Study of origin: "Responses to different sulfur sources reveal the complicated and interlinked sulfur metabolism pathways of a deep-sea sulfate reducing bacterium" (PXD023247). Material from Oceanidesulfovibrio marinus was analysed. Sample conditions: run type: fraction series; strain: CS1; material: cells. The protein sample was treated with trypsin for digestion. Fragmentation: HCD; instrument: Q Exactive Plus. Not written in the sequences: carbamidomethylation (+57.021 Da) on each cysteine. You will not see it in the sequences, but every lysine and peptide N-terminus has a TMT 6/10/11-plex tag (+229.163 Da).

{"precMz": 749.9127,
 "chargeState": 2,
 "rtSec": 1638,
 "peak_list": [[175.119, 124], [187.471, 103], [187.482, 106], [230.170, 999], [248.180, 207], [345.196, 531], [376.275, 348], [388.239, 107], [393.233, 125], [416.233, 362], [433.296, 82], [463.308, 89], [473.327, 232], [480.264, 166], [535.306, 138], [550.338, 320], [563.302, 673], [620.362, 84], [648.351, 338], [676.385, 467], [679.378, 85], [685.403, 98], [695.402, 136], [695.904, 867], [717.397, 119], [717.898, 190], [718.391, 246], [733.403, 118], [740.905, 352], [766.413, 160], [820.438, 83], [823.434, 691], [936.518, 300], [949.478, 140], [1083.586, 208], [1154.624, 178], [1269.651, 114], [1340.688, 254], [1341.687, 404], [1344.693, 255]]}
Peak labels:
y1 376.275
y2 463.308
y3 550.338
y4 679.378
y5 766.413
y6 823.434
y7 936.518
y8 1083.586
y9 1154.624
b1 345.196
b2 416.233
b3 563.302
b4 676.385
b5 733.403
b6 820.438
b7 949.478
a2 388.239
a3 535.306
prec-H2O^2 740.905
whole tag 230.170
Call: DAFIGSESSK
Certainty: confident, 99%
Other candidates: none
Chemical formula: C60[13C]8H109N13[15N]2O22
Intensity explained: 60%
Bond coverage: 9 of 9
Order taken from the database: none